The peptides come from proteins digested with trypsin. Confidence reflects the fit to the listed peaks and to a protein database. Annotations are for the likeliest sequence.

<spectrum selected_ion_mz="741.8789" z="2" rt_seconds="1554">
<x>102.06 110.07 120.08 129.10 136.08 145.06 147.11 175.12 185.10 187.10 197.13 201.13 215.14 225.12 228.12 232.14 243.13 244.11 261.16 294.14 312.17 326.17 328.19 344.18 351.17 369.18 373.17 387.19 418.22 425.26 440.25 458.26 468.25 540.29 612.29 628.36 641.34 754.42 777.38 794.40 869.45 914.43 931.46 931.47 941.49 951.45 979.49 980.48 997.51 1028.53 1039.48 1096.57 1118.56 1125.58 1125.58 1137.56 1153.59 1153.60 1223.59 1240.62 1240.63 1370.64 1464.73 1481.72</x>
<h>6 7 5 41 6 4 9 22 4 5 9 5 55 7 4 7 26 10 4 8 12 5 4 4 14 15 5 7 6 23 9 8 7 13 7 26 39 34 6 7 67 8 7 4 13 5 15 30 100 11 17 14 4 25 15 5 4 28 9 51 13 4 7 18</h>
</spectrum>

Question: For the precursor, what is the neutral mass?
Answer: M = (m/z − 1.00728) × 2 = 1481.743 Da.

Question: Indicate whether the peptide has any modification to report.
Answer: No, there is none to report.

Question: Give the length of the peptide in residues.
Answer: A total of 13 residues.

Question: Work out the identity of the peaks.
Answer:
997.51 → y(8)
869.45 → y(7)
215.14 → a(2)
641.34 → y(5)
754.42 → y(6)
980.48 → y(8)-NH3
1153.60 → y(10)
243.13 → b(2)
425.26 → y(3)
979.49 → y(8)-H2O
369.18 → b(4)-H2O
1096.57 → y(9)
540.29 → y(4)
1240.63 → y(11)
1223.59 → y(11)-NH3
468.25 → b(5)-H2O
110.07 → imm(H)
225.12 → b(2)-H2O
387.19 → b(4)
102.06 → a(1)
145.06 → int SG

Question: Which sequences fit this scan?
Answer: ELSGVQDITDLHR, probability 0.99

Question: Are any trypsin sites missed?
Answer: None.

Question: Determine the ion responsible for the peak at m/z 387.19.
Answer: The peak at m/z 387.19 comes from b(4), that is, the first 4 residues (ELSG), charge 1+.